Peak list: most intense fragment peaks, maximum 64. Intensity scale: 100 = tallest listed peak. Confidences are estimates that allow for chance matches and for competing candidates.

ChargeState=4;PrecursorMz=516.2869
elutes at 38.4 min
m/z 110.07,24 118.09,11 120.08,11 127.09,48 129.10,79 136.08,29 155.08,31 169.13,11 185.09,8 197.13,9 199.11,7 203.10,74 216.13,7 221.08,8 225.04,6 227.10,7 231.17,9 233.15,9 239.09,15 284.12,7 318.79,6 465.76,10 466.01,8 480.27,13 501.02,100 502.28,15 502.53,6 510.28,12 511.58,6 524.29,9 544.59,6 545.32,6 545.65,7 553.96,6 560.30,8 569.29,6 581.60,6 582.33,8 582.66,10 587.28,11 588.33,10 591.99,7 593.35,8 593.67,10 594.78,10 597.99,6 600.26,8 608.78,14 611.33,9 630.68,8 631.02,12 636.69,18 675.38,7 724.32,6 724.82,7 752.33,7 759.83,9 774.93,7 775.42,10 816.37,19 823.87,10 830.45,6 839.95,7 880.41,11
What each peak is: a2+ 127.09, b2+ 155.08, Y immonium 136.08, y17+++ 636.69, y1+ 118.09, y16+++ 593.67, y2+ 231.17, b17+++ 611.33, y11++ 593.35, b3+ 284.12
Putative IDs:
  GPESSKKYAEAVTRAKQIV | 90%
PTMs: none | Molecular formula: C90H152N26O29 | Bond coverage: 5 of 18 | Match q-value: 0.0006 | Species: Homo sapiens | Neutral mass: 2061.118 Da

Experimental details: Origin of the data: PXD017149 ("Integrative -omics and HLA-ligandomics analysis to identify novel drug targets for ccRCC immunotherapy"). The sample analysed here came from Homo sapiens. Sample conditions: material: tumor tissue; clinical group: clear cell renal cell carcinoma; extract: HLA class II peptides (Tü39 and L243 immunoprecipitation). Was there a digestion step? No, the peptides were measured without protease treatment. MS2 spectra: HCD, acquired on LTQ Orbitrap.